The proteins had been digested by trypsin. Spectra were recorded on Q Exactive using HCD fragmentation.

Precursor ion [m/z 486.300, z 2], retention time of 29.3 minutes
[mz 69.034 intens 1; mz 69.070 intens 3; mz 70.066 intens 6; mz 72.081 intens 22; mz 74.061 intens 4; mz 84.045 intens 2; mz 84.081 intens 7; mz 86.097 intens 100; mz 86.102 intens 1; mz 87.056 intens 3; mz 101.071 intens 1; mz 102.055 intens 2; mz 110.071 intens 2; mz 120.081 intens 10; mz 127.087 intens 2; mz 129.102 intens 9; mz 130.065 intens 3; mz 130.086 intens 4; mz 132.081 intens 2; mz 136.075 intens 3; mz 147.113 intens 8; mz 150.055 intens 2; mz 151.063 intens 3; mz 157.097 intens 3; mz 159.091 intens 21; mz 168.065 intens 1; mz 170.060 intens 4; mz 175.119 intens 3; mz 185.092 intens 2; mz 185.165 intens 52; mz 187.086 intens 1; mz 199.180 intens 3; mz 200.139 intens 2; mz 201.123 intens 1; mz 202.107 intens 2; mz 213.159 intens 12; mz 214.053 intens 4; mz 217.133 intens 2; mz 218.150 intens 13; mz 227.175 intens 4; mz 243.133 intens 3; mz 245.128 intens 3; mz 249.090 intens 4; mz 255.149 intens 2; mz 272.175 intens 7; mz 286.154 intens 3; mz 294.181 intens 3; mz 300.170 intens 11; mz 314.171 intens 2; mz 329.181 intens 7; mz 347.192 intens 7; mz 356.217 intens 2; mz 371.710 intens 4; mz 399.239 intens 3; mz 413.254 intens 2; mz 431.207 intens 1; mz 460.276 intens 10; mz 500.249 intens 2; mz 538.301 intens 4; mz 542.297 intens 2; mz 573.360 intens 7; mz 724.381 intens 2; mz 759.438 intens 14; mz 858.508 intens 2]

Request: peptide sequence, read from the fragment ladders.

For precursor m/z 486.300 and charge 2+: neutral mass 970.585 Da.

y ladder, starting at 19.018 for water plus a proton, read from the C-terminus:
y1 147.113: +128.095 = K
y2 218.150: +71.037 = A
y3 347.192: +129.042 = E
y4 460.276: +113.084 = L/I
y5 573.360: +113.084 = L/I
y6 759.438: +186.078 = W
y7 858.508: +99.070 = V
From the final y ion to the whole peptide (MH+): 113.08 = L/I

b ladder, read from the N-terminal end, beginning with a proton (1.007):
b2 213.159: +212.152 = maybe L/I + V; order not shown
b3 399.239: +186.080 = W

For the matched peptide, IVWLIEAK, the calculated mass is 970.585 Da. The masses do not tell L from I, so that choice is not read from the ladders.

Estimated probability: 99%
Identified fragments:
m/z 147.113: y1 +K
m/z 218.150: y2 +A
m/z 347.192: y3 +E
m/z 460.276: y4 +I
m/z 573.360: y5 +L
m/z 759.438: y6 +W
m/z 858.508: y7 +V
m/z 213.159: b2 +IV
m/z 399.239: b3 +W
m/z 129.102: y1-H2O
m/z 130.086: y1-NH3
m/z 200.139: y2-H2O
m/z 201.123: y2-NH3
m/z 329.181: y3-H2O
m/z 371.710: y6-NH3^2
m/z 185.165: a2
m/z 199.180: internal LI-CO
m/z 227.175: internal LI
m/z 243.133: internal IE
m/z 272.175: internal WL-CO
m/z 286.154: internal VW
m/z 300.170: internal WL
m/z 314.171: internal IEA
m/z 356.217: internal LIE
m/z 413.254: internal WLI
m/z 542.297: internal WLIE
m/z 72.081: immonium V
m/z 84.045: immonium E-H2O
m/z 84.081: immonium K-NH3
m/z 86.097: immonium L/I
m/z 102.055: immonium E
m/z 159.091: immonium W